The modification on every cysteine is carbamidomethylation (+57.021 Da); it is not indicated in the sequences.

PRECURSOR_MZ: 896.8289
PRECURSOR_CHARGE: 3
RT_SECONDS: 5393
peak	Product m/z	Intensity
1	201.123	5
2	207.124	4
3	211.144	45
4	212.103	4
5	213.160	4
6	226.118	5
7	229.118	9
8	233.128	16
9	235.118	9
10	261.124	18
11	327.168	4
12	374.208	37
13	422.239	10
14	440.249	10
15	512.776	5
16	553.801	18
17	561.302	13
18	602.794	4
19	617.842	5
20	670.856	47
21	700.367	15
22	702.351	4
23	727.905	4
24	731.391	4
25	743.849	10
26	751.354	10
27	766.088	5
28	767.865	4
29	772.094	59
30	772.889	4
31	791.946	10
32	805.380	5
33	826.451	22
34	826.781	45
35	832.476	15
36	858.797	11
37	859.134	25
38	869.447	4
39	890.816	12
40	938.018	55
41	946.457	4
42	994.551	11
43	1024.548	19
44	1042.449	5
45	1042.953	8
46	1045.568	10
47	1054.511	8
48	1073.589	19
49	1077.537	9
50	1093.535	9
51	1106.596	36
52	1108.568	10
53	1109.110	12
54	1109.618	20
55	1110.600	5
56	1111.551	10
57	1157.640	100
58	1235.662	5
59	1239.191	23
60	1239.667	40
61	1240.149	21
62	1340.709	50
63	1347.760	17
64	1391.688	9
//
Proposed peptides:
1) IPYPAGTLPNPLLPHPLHENEVLR picked at isotope +1 - very likely, 90%
PTMs: none | Elemental formula: C125H195N33O33 | Share of listed intensity explained: 75% | Cleavages seen: 10 of 23 | From protein: Atrophin-1 (ATN1, P54259) | Measured neutral mass: 2687.465 Da (M+1 peak)
Peak annotations: internal-EV-CO 201.12, internal-PH-CO 207.12, b2 211.14, internal-PN 212.10, internal-VL 213.16, internal-PAG 226.12, internal-EV 229.12, internal-PY-CO 233.13, internal-PH 235.12, internal-PY 261.12, internal-PAGT 327.17, b3 374.21, internal-LPNP 422.24, internal-PAGTL 440.25, y9++ 553.80, y11++ 670.86, b7 700.37, y21+++ 772.09, y22+++ 826.45, y22+++ M+1 826.78, y14++ 832.48, y23+++ 858.80, y23+++ M+1 859.13, precursor-NH3+++ 890.82, y16++ 938.02, y17++ 994.55, b10 1024.55, y19++ 1073.59, y9 1106.60, y20++ 1109.11, y20++ M+1 1109.62, y21++ 1157.64, y11 1340.71, b13 1347.76

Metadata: Organism: Homo sapiens. Recorded for this sample: strain: U2OS; treatment: untreated; time: 0 h; extract: His10-SUMO-2 conjugate purification (denaturing). Protease for the digest: trypsin. Frag. method: HCD.